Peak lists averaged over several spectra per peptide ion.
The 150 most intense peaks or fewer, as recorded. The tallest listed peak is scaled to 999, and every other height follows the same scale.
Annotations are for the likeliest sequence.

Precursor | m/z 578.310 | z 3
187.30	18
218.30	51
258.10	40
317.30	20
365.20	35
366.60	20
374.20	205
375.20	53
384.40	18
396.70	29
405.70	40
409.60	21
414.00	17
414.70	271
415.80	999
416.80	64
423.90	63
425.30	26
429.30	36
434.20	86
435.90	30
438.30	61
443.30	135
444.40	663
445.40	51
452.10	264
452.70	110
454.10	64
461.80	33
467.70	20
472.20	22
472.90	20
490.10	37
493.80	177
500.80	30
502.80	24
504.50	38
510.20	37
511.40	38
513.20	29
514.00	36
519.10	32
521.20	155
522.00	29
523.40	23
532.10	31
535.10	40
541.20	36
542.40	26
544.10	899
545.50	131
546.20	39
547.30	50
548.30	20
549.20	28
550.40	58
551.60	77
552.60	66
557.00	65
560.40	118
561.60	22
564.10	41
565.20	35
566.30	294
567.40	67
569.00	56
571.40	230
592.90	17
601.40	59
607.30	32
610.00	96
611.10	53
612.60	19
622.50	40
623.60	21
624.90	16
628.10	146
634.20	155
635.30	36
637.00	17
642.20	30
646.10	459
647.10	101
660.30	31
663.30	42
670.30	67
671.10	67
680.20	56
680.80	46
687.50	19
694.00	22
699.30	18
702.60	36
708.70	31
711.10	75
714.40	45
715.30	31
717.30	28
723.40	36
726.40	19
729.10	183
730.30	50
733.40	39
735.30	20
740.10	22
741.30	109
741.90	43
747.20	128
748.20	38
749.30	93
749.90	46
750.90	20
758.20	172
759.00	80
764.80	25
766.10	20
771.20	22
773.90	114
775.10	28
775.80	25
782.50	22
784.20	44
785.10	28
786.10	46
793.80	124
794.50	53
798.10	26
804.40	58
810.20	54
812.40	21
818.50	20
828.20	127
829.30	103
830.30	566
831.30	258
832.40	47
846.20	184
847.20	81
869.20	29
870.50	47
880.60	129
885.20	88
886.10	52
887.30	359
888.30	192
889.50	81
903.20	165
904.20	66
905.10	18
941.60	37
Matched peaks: y5 at 521.20, y6 at 634.20, y8 at 830.30, y8^2 at 415.80, y9 at 887.30, y9^2 at 444.40, y10^2 at 493.80, y11^2 at 544.10, y16^2 at 773.90, b5 at 490.10, b7 at 646.10, b8 at 747.20, b9 at 846.20, b10 at 903.20, b10^2 at 452.10, b16^2 at 758.20, b17^2 at 793.80, b7-H2O at 628.10, b8-H2O at 729.10, b9-H2O at 828.20, b9-H2O^2 at 414.70, b16-H2O^2 at 749.30, y4 or b8^2 at 374.20, y6+i at 635.30, b7+i at 647.10, b8+i at 748.20, y8+i at 831.30, b9+i at 847.20, y9+i at 888.30, b10+i at 904.20
ID: VSSSEGVTVGPVLM(ox)GVAK
Est. probability: 99%
Modified residues: oxidation on M14
Molecular formula: C74H129N19O26S
Calculated mass: 1731.9077 Da
Protein's organism: Escherichia coli

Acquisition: The sample under study is from Escherichia coli. Fragmentation by CID. Low-resolution MS/MS; allow 0.5 m/z on fragment masses.